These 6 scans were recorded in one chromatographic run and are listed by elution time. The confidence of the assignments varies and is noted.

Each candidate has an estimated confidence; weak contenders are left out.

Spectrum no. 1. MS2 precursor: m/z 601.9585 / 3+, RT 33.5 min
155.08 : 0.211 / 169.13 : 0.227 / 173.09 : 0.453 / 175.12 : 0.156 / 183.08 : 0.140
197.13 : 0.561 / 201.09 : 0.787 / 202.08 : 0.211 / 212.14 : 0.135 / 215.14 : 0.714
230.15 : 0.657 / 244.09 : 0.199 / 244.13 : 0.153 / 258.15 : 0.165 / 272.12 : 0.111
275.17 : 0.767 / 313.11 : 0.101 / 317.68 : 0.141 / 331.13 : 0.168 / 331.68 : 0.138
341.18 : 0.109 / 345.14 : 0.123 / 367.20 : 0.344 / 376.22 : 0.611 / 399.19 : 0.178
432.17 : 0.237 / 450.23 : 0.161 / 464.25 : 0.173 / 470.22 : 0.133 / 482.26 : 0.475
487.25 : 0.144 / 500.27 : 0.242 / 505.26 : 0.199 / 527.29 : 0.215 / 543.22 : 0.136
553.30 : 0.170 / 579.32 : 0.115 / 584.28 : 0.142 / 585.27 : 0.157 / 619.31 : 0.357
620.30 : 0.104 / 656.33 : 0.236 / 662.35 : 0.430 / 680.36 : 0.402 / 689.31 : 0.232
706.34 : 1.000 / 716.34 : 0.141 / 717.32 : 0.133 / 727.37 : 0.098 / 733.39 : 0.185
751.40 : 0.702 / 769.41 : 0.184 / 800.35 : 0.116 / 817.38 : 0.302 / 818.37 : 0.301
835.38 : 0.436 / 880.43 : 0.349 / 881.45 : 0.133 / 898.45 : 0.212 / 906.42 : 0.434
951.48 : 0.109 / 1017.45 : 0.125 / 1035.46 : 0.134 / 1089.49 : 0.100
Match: EIKEPTAEAESNETKQ
Posterior probability: 75%
Annotated peaks: internal TA-H2O = 155.08, internal TA = 173.09, internal AE-H2O = 183.08, internal AE = 201.09, internal SN = 202.08, internal TK-H2O = 212.14, a2 = 215.14, internal TK = 230.15, internal NE = 244.09, y4-H2O^2 = 244.13, y2-NH3 = 258.15, internal AEA = 272.12, y2 = 275.17, internal ESN-H2O = 313.11, internal ESN = 331.13, internal NET = 345.14, y3 = 376.22, internal EPTA = 399.19, internal SNET = 432.17, internal PTAEA = 470.22, b4-H2O = 482.26, y4-H2O = 487.25, b4 = 500.27, y4 = 505.26, b5-H2O = 579.32, b11-H2O^2 = 584.28, y5 = 619.31, b6-H2O = 680.36, y6-NH3 = 689.31, y6 = 706.34, y13^2 = 717.32, b7-H2O = 751.40, b7 = 769.41, y7-H2O = 817.38, y7 = 835.38, b8-H2O = 880.43, b8 = 898.45, y8 = 906.42, b9-H2O = 951.48, y9-H2O = 1017.45, y9 = 1035.46

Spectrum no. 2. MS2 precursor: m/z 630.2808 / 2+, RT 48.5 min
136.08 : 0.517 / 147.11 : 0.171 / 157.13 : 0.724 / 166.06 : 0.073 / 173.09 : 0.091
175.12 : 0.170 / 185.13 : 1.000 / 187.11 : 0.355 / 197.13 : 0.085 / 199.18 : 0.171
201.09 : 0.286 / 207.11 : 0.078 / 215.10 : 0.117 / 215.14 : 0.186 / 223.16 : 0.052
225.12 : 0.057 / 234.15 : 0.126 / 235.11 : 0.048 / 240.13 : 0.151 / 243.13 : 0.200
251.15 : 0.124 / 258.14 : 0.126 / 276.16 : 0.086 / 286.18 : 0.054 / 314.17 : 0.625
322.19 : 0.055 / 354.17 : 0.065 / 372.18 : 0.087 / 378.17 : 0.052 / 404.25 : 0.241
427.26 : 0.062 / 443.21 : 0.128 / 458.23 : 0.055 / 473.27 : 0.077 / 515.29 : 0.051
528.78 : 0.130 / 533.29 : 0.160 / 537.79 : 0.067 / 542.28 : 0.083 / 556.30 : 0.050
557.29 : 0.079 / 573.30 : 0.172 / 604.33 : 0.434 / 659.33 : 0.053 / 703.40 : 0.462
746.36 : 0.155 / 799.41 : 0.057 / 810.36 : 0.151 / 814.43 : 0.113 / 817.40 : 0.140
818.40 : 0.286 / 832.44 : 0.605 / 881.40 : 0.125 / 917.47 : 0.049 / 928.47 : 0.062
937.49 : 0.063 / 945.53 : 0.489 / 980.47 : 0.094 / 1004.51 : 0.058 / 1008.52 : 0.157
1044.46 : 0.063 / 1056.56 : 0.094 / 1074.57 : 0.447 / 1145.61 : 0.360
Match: DVYASC(+57.02)M(+15.99)GIAR selected as M+1
Posterior probability: 45%
Annotated peaks: imm(Y) = 136.08, y1 = 175.12, a2 = 187.11, b2 = 215.10, b3 = 378.17, y6-CH4SO = 659.33, y7-CH4SO = 746.36, y7 = 810.36, y8-CH4SO = 817.40, y8-CH4SO iso1 = 818.40, y8 = 881.40, y9-CH4SO = 980.47, y9 = 1044.46

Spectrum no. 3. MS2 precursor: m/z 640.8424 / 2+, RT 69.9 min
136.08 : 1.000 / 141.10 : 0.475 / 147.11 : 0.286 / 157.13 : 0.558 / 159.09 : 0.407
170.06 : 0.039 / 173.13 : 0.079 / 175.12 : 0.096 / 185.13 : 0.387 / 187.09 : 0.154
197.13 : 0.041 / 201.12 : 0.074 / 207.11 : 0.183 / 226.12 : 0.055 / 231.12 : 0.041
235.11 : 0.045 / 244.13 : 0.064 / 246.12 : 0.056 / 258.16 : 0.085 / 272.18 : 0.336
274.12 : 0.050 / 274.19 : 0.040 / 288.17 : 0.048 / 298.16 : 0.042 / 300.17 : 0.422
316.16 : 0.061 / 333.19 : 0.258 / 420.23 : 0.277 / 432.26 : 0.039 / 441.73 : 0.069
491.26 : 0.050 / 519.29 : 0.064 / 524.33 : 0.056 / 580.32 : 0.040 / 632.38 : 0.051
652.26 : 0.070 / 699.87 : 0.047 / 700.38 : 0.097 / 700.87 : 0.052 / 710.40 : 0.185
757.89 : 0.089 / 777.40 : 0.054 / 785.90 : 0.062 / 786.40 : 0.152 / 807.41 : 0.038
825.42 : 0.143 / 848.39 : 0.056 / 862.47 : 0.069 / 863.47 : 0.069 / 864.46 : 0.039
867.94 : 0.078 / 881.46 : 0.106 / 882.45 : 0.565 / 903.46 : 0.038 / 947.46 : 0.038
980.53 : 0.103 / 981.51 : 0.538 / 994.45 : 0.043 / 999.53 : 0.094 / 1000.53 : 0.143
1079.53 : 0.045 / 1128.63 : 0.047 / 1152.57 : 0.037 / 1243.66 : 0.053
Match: LWVGN(+0.98)GEHIVR
Posterior probability: 98%
Share of listed intensity explained: 32% | Cleavages seen: 7 of 10 | Protein's organism: Bombyx mori
Annotated peaks: imm(W) = 159.09, y1 = 175.12, a2 = 272.18, y2 = 274.19, b2 = 300.17, y8^2 = 441.73, y9^2 = 491.26, y4 = 524.33, y6 = 710.40, y7-H2O = 807.41, y7 = 825.42, y8 = 882.45, y9 = 981.51

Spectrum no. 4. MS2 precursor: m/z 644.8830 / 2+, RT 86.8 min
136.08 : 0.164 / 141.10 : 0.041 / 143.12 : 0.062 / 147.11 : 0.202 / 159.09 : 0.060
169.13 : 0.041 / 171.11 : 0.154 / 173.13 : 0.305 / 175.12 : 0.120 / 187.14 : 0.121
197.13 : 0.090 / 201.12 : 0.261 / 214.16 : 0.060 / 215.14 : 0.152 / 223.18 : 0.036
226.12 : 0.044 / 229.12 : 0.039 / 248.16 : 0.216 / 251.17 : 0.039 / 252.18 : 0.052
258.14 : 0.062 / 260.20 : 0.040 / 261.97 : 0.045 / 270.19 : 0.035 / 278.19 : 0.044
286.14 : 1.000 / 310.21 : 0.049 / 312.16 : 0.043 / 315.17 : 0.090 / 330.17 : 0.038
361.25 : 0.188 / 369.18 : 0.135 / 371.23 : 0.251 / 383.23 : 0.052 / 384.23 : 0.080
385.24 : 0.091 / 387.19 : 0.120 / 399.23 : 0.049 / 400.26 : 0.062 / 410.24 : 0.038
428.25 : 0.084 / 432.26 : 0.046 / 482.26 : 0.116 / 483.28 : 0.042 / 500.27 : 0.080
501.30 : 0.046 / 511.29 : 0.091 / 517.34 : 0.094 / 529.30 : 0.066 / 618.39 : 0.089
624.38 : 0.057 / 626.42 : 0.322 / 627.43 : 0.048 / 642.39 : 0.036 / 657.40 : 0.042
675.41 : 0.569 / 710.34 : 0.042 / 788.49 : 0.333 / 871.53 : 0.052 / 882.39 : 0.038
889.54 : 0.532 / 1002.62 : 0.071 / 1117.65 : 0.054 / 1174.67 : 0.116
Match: LGDITLGTGVITK selected as M+1
Posterior probability: 99%
Share of listed intensity explained: 64% | Cleavages seen: 11 of 12 | Protein's organism: Bombyx mori
Annotated peaks: a2 = 143.12, y1 = 147.11, b2 = 171.11, internal IT-CO = 187.14, internal IT-H2O = 197.13, internal IT = 215.14, y2 = 248.16, a3 = 258.14, b3 = 286.14, internal DIT-H2O = 312.16, internal GTGV = 315.17, internal DIT = 330.17, y3 = 361.25, a4 = 371.23, internal GDIT = 387.19, b4 = 399.23, b5-H2O = 482.26, b5 = 500.27, y5 = 517.34, y6 = 618.39, y7-H2O = 657.40, y7 = 675.41, y8 = 788.49, y9-H2O = 871.53, y9 = 889.54, y10 = 1002.62, y11 = 1117.65, y12 = 1174.67

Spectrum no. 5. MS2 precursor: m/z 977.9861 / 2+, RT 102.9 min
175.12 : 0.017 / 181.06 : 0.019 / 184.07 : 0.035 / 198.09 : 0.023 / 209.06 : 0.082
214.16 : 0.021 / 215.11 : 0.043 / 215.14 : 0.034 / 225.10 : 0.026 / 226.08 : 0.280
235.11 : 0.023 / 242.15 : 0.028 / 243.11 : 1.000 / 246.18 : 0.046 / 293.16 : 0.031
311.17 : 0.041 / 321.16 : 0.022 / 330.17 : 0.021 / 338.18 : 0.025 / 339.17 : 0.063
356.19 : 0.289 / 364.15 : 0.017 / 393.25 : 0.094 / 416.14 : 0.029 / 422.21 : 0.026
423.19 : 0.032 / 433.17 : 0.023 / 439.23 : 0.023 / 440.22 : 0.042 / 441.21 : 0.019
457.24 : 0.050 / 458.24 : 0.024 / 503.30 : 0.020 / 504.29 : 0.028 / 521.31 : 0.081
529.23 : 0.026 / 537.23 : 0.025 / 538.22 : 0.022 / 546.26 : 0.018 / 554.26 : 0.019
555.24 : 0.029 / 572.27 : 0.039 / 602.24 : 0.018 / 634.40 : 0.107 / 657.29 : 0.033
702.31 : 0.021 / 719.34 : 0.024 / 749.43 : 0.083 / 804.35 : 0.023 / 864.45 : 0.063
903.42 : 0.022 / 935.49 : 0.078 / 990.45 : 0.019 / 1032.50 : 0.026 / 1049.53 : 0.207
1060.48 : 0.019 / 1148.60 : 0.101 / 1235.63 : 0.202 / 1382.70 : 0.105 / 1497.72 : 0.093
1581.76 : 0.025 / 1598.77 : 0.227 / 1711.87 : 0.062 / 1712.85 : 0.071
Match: NQITDFSVNADDLQFVK selected as M+1
Posterior probability: 99%
Share of listed intensity explained: 83% | Cleavages seen: 14 of 16 | Protein's organism: Bombyx mori
Annotated peaks: internal QI-CO = 214.16, a2 = 215.11, internal IT = 215.14, b2-H2O = 225.10, b2-NH3 = 226.08, internal FS = 235.11, internal QI = 242.15, b2 = 243.11, y2 = 246.18, b3-H2O = 338.18, b3-NH3 = 339.17, b3 = 356.19, internal TDF = 364.15, y3 = 393.25, internal NADD = 416.14, b4-H2O = 439.23, b4-NH3 = 440.22, b4 = 457.24, y4-H2O = 503.30, y4 = 521.31, b5-H2O = 554.26, b5-NH3 = 555.24, b5 = 572.27, y5 = 634.40, b6-NH3 = 702.31, b6 = 719.34, y6 = 749.43, y7 = 864.45, y8 = 935.49, y9-NH3 = 1032.50, y9 = 1049.53, y10 = 1148.60, y11 = 1235.63, y12 = 1382.70, y13 = 1497.72, y14 = 1598.77, y15 = 1711.87

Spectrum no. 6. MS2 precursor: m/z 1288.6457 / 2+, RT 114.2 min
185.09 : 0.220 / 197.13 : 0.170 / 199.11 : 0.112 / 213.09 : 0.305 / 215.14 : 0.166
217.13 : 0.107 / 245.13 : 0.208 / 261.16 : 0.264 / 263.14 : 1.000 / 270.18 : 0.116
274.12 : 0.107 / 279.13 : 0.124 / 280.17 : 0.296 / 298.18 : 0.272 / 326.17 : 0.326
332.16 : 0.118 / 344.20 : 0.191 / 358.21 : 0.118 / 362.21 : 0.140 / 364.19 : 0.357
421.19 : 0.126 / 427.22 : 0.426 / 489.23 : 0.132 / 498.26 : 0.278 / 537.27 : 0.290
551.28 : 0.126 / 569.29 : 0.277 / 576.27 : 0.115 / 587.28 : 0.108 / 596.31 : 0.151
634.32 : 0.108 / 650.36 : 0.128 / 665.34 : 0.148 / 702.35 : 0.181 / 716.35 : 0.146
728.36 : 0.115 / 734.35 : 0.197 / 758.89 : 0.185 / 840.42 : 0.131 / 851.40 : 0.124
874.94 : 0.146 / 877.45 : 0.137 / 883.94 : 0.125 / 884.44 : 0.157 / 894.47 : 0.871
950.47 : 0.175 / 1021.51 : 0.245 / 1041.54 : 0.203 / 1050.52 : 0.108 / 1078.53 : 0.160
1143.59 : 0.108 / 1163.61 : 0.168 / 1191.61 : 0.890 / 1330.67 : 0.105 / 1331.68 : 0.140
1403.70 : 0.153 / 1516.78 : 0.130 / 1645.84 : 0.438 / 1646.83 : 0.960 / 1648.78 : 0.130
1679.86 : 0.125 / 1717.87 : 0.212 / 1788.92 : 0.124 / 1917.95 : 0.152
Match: K(+57.02)AVGHDGEVAGLPDIYSWFITPF
Posterior probability: 40%
Could also be: KAVGH(+57.02)DGEVAGLPDIYSWFITPF (confidence 30%)
The peaks do not settle the modification site.
Annotated peaks, taking the likeliest candidate: y2-H2O = 245.13, y2 = 263.14, internal LPD = 326.17, internal FIT-H2O = 344.20, internal FIT = 362.21, y3 = 364.19, internal SWF = 421.19, internal PDIY = 489.23, internal PDIYS = 576.27, b12^2 = 596.31, b6 = 665.34, b14^2 = 702.35, b15^2 = 758.89, b16^2 = 840.42, b8 = 851.40, b17-H2O^2 = 874.94, b17^2 = 883.94, b17^2 iso1 = 884.44, b9 = 950.47, b10 = 1021.51, b19^2 = 1050.52, b11 = 1078.53, a12 = 1163.61, b12 = 1191.61, b14 = 1403.70, b15 = 1516.78

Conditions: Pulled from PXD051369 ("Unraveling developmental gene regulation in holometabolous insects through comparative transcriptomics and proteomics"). Origin (species): Bombyx mori. Cryo-milled whole animals lysed in LDS/DTT, short NuPAGE gel run, in-gel trypsin digestion, C18 StageTips; 50 cm C18 nanoLC, Orbitrap Exploris 480, positive mode, top-20 DDA; MaxQuant LFQ. The sample: material: whole animal; time: egg, freshly laid (white); stage: egg. The digesting enzyme was trypsin. Note that the data were acquired on Orbitrap Exploris 480 with HCD fragmentation.